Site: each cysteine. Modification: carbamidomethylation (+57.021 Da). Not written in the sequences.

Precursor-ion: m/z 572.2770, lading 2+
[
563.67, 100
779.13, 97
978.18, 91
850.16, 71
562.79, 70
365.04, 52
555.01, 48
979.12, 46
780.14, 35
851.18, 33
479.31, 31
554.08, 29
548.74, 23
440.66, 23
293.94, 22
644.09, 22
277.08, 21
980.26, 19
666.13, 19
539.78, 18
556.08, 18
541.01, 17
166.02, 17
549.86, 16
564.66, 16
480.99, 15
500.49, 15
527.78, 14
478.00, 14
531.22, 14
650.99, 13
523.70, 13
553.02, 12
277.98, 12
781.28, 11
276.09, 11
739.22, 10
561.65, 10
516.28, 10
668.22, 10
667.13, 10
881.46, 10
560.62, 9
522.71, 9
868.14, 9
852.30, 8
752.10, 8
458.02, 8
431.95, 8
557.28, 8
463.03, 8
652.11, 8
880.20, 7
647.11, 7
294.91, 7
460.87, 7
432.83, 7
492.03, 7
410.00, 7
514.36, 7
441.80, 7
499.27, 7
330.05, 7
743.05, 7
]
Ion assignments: 779.13 = b8 | 978.18 = b10 | 850.16 = b9 | 562.79 = parent-18^2 | 365.04 = y3 | 979.12 = b10 13C | 780.14 = b8 13C | 851.18 = b9 13C | 479.31 = y9^2 | 293.94 = y2 | 666.13 = b7 | 166.02 = y1 | 478.00 = y4 | 553.02 = b6 | 667.13 = b7 13C | 522.71 = y10^2
Peptide: VSGGDHILAQM[+15.9949]
Estimated confidence: 99%
Modified residues: oxidation on M11
Formula: C47H78N14O17S
Calculated monoisotopic mass: 1142.5390 Da
Mass error: +0.4 ppm
Backbone bonds with an ion: 7 of 10
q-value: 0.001
Residues whose order the peaks leave open: G3-H6

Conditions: The digesting enzyme was trypsin. Precursors were fragmented using CID. The fragment scans are low resolution (about ±0.5 m/z).